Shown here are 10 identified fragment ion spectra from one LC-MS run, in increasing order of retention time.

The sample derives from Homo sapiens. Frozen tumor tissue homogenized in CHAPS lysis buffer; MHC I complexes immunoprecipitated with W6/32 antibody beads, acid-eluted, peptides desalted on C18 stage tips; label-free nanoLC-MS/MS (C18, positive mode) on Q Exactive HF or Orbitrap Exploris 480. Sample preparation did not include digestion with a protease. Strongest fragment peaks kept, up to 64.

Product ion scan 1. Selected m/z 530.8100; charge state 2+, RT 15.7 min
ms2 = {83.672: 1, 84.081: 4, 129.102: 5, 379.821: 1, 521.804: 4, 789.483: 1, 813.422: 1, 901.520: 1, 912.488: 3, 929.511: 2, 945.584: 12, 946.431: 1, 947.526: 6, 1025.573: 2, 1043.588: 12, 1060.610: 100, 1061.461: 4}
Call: DRKRHHVL
Est. probability: 0.90
Not ruled out: none close
Elemental formula: C45H77N19O11; Backbone bonds with an ion: 3 of 7; From protein: Uracil-DNA glycosylase (UNG, P13051)
Fragment annotation: 84.081 -> imm(K-NH3), 521.804 -> prec-H2O^2, 789.483 -> y6, 813.422 -> b6-NH3, 901.520 -> a7, 912.488 -> b7-NH3, 929.511 -> b7, 945.584 -> y7, 1060.610 -> prec

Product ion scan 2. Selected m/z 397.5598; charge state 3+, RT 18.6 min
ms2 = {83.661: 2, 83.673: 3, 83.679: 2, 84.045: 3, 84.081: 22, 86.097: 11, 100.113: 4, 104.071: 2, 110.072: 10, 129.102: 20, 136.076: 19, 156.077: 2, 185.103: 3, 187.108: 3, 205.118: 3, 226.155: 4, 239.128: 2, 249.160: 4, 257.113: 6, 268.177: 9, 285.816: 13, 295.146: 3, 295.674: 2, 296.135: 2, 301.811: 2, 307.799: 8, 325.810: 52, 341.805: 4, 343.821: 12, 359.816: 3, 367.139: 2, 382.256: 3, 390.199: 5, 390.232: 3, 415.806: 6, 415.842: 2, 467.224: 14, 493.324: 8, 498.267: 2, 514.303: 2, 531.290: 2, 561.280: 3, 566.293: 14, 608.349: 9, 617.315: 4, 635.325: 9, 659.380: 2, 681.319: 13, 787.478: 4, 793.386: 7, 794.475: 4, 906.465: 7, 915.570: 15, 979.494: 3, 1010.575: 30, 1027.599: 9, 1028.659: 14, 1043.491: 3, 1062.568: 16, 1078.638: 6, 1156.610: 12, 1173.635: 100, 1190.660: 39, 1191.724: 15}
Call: KRPKDVERY
Est. probability: 0.99
Not ruled out: none close
Elemental formula: C52H87N17O15; Backbone bonds with an ion: 6 of 8; From protein: BCLAF1 and THRAP3 family member 3 (BCLAF3, A2AJT9)
Fragment annotation: 84.045 -> imm(E-H2O), 84.081 -> imm(K-NH3), 136.076 -> imm(Y), 268.177 -> b2-NH3, 382.256 -> b3, 467.224 -> y3, 493.324 -> b4-NH3, 566.293 -> y4, 608.349 -> b5-NH3, 681.319 -> y5, 906.465 -> y7, 1062.568 -> y8, 1190.660 -> prec

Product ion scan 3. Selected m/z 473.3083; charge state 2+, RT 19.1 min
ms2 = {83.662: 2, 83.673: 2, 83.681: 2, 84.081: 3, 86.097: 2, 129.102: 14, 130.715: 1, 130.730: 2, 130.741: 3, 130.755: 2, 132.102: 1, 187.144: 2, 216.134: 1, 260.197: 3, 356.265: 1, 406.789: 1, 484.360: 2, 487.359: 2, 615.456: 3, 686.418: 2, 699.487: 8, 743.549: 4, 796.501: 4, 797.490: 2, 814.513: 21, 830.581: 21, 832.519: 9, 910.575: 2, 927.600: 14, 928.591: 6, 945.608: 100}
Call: DSKKKVKL
Est. probability: 0.99
Not ruled out: none close
Elemental formula: C42H80N12O12; Backbone bonds with an ion: 6 of 7; From protein: Signal recognition particle subunit SRP72 (SRP72, O76094)
Fragment annotation: 84.081 -> imm(K-NH3), 86.097 -> imm(L/I), 132.102 -> y1, 260.197 -> y2, 356.265 -> int KKV, 406.789 -> y7-H2O^2, 484.360 -> int KKKV, 487.359 -> y4, 615.456 -> y5, 686.418 -> b6, 743.549 -> y6, 796.501 -> b7-H2O, 797.490 -> b7-NH3, 814.513 -> b7, 830.581 -> y7, 945.608 -> prec

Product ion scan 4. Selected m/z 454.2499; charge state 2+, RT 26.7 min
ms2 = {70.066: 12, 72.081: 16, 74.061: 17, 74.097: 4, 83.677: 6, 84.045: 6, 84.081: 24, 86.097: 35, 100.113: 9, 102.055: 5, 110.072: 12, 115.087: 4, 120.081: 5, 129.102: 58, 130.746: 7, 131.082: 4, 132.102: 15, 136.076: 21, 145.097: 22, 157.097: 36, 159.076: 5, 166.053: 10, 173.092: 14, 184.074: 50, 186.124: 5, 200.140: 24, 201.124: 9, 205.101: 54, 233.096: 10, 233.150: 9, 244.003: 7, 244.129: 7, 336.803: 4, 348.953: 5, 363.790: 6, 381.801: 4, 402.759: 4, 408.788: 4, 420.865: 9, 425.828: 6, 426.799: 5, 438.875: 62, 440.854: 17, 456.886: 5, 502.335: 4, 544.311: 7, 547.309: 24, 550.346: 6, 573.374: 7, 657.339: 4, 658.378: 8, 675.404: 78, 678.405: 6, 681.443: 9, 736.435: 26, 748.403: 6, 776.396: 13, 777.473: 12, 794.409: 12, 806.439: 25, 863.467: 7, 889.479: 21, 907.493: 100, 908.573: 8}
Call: TMKGKETL
Est. probability: 0.99
Not ruled out: none close
Elemental formula: C38H70N10O13S; Backbone bonds with an ion: 5 of 7; From protein: Structure-specific endonuclease subunit EME1 (EME1, Q96AY2)
Fragment annotation: 74.061 -> a1, 84.045 -> imm(E-H2O), 84.081 -> imm(K-NH3), 86.097 -> imm(L/I), 102.055 -> imm(E), 132.102 -> y1, 205.101 -> a2, 233.096 -> b2, 233.150 -> y2, 547.309 -> y5, 657.339 -> b6-H2O, 658.378 -> y6-NH3, 675.404 -> y6, 748.403 -> a7, 776.396 -> b7, 806.439 -> y7, 907.493 -> prec

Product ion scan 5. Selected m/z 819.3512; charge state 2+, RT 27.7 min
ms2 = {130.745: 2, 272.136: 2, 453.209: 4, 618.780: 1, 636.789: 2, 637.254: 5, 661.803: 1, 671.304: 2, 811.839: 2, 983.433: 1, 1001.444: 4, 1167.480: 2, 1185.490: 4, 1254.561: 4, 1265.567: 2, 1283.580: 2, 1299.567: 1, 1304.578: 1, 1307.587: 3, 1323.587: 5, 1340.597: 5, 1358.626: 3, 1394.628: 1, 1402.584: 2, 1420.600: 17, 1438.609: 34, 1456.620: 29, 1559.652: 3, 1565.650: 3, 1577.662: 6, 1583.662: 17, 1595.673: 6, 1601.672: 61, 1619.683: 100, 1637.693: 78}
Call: YSDRDGYGRDRDY
Est. probability: 0.90
Not ruled out: none close
Elemental formula: C68H96N22O26; Backbone bonds with an ion: 5 of 12; From protein: RNA-binding motif protein, X chromosome (RBMX, P38159)
Fragment annotation: 453.209 -> y3, 636.789 -> y10^2, 637.254 -> b5, 671.304 -> b11^2, 983.433 -> y8-H2O, 1001.444 -> y8, 1167.480 -> b10-H2O, 1185.490 -> b10, 1254.561 -> y10-H2O, 1323.587 -> b11-H2O, 1438.609 -> b12-H2O, 1456.620 -> b12, 1637.693 -> prec

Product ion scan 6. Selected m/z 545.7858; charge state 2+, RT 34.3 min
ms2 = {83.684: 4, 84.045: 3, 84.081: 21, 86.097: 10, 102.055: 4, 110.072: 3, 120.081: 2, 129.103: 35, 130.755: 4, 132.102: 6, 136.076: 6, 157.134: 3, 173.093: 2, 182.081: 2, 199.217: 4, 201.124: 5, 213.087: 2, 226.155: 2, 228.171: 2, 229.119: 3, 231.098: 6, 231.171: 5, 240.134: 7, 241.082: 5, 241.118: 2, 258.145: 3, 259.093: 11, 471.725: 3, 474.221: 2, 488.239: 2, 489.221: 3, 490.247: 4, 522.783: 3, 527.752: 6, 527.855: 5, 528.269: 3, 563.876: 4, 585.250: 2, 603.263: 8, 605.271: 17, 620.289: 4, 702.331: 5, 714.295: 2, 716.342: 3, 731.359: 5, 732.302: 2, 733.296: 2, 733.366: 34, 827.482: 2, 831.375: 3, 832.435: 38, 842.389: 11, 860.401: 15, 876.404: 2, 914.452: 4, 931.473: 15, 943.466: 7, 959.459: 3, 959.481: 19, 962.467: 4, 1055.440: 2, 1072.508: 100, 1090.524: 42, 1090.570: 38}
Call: KESEEKEVL
Est. probability: 0.90
Not ruled out: none close
Elemental formula: C46H79N11O19; Backbone bonds with an ion: 7 of 8; From protein: Serine/threonine-protein phosphatase 4 regulatory subunit 3A (PPP4R3A, Q6IN85)
Fragment annotation: 84.045 -> imm(E-H2O), 84.081 -> imm(K-NH3), 86.097 -> imm(L/I), 102.055 -> imm(E), 132.102 -> y1, 231.171 -> y2, 240.134 -> b2-H2O, 241.118 -> b2-NH3, 258.145 -> b2, 471.725 -> b8-NH3^2, 474.221 -> b4, 585.250 -> b5-H2O, 603.263 -> b5, 731.359 -> b6, 842.389 -> b7-H2O, 860.401 -> b7, 962.467 -> y8, 1090.570 -> prec

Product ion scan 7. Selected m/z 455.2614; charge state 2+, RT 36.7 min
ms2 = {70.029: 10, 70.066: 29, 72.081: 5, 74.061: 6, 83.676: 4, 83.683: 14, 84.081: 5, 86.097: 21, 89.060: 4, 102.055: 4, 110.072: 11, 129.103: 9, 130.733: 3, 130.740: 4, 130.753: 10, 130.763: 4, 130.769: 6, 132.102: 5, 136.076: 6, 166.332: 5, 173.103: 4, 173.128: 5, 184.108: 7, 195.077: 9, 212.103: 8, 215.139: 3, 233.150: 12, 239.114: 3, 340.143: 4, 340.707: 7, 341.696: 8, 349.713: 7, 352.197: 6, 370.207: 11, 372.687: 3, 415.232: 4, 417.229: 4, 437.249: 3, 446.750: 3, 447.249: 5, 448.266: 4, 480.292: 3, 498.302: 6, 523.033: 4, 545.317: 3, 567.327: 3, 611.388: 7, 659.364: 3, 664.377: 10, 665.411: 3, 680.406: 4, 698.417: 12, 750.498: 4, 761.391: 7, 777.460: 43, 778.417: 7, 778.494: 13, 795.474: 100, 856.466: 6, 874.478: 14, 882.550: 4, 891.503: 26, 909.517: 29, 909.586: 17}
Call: NPSLKHTL
Est. probability: 0.99
Not ruled out: none close
Elemental formula: C40H68N12O12; Backbone bonds with an ion: 7 of 7; From protein: Ski-like protein (SKIL, P12757)
Fragment annotation: 70.066 -> imm(P), 74.061 -> imm(T), 84.081 -> imm(K-NH3), 86.097 -> imm(L/I), 110.072 -> imm(H), 132.102 -> y1, 184.108 -> a2, 195.077 -> b2-NH3, 212.103 -> b2, 215.139 -> y2-H2O, 233.150 -> y2, 239.114 -> int HT, 340.707 -> y6-H2O^2, 349.713 -> y6^2, 352.197 -> y3-H2O, 370.207 -> y3, 446.750 -> prec-NH3^2, 480.292 -> y4-H2O, 498.302 -> y4, 611.388 -> y5, 659.364 -> b6-H2O, 664.377 -> int PSLKHT, 680.406 -> y6-H2O, 698.417 -> y6, 761.391 -> b7-NH3, 777.460 -> y7-H2O, 778.417 -> b7, 795.474 -> y7, 909.517 -> prec

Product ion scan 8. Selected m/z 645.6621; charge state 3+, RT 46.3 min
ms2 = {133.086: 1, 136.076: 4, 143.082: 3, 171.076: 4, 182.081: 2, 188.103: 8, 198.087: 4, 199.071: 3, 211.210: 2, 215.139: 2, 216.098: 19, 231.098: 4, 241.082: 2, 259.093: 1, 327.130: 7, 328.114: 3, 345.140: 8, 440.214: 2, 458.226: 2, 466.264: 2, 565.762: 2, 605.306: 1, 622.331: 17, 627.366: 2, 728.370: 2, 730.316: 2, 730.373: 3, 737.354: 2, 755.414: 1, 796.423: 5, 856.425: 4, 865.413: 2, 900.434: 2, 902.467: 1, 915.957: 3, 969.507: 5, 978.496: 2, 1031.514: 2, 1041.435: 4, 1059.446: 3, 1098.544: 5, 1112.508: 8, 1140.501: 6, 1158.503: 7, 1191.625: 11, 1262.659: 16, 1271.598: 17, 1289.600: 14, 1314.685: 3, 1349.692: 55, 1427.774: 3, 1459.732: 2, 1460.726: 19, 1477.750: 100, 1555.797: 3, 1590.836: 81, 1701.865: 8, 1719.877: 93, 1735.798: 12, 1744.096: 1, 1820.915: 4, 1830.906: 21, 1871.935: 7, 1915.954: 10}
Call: NTEIQSAGRIQDQGVRY
Est. probability: 0.99
Not ruled out: none close
Elemental formula: C80H131N27O29; Backbone bonds with an ion: 12 of 16; From protein: Zinc finger protein ZPR1 (ZPR1, O75312)
Fragment annotation: 136.076 -> imm(Y), 182.081 -> y1, 188.103 -> a2, 198.087 -> b2-H2O, 199.071 -> b2-NH3, 216.098 -> b2, 231.098 -> int TE, 327.130 -> b3-H2O, 328.114 -> b3-NH3, 345.140 -> b3, 440.214 -> b4-H2O, 458.226 -> b4, 605.306 -> y5-NH3, 622.331 -> y5, 730.373 -> y13-H2O^2, 737.354 -> y6, 865.413 -> y7, 978.496 -> y8, 1191.625 -> y10, 1262.659 -> y11, 1349.692 -> y12, 1459.732 -> y13-H2O, 1460.726 -> y13-NH3, 1477.750 -> y13, 1590.836 -> y14, 1701.865 -> y15-H2O, 1719.877 -> y15, 1820.915 -> y16

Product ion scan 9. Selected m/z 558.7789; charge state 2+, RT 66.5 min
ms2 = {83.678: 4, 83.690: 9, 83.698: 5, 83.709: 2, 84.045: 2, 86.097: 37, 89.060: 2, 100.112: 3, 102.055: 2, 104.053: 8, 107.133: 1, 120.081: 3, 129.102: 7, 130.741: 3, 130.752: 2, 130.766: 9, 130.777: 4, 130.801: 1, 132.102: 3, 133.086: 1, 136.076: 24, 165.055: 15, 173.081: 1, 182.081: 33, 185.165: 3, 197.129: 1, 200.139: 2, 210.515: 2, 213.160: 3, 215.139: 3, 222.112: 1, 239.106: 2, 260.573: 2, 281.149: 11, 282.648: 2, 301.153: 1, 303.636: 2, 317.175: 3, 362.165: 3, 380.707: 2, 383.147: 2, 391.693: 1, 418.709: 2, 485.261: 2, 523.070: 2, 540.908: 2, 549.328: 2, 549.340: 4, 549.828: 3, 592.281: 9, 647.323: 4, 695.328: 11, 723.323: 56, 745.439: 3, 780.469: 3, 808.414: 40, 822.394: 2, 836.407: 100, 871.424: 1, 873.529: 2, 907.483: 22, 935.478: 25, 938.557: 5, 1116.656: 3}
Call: SRNAYMLVY
Est. probability: 0.99
Not ruled out: none close
Elemental formula: C50H77N13O14S; Backbone bonds with an ion: 4 of 8; From protein: Ubiquitin carboxyl-terminal hydrolase 48 (USP48, Q86UV5)
Fragment annotation: 86.097 -> imm(L/I), 104.053 -> imm(M), 136.076 -> imm(Y), 182.081 -> y1, 185.165 -> int LV-CO, 213.160 -> int LV, 281.149 -> y2, 362.165 -> b6^2, 418.709 -> b7^2, 592.281 -> b5, 695.328 -> a6, 723.323 -> b6, 808.414 -> a7, 836.407 -> b7, 907.483 -> a8, 935.478 -> b8

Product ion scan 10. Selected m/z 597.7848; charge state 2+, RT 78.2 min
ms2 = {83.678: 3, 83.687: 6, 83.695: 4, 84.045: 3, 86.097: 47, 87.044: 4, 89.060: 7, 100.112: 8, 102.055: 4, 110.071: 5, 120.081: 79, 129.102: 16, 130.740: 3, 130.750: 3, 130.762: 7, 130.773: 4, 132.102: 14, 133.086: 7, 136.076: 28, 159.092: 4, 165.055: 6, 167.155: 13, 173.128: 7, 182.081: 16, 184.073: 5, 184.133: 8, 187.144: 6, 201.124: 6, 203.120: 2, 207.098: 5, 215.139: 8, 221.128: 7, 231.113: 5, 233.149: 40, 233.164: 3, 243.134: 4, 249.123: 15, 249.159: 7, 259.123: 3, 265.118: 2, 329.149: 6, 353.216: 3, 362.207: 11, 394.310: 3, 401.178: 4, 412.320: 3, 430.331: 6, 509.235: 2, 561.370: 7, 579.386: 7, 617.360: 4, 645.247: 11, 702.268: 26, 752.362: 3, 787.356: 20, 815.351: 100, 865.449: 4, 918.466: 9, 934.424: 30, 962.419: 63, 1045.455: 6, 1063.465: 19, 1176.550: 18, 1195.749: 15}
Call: REDEDGLFTL
Est. probability: 0.99
Not ruled out: none close
Elemental formula: C51H79N13O20; Backbone bonds with an ion: 6 of 9; From protein: T-cell immunoglobulin and mucin domain-containing protein 4 (TIMD4, Q96H15)
Fragment annotation: 84.045 -> imm(E-H2O), 86.097 -> imm(L/I), 102.055 -> imm(E), 120.081 -> imm(F), 132.102 -> y1, 215.139 -> y2-H2O, 221.128 -> int FT-CO, 231.113 -> int FT-H2O, 233.149 -> y2, 249.123 -> int FT, 362.207 -> y3-H2O, 401.178 -> b3, 645.247 -> b5, 702.268 -> b6, 787.356 -> a7, 815.351 -> b7, 934.424 -> a8, 962.419 -> b8, 1045.455 -> b9-H2O, 1063.465 -> b9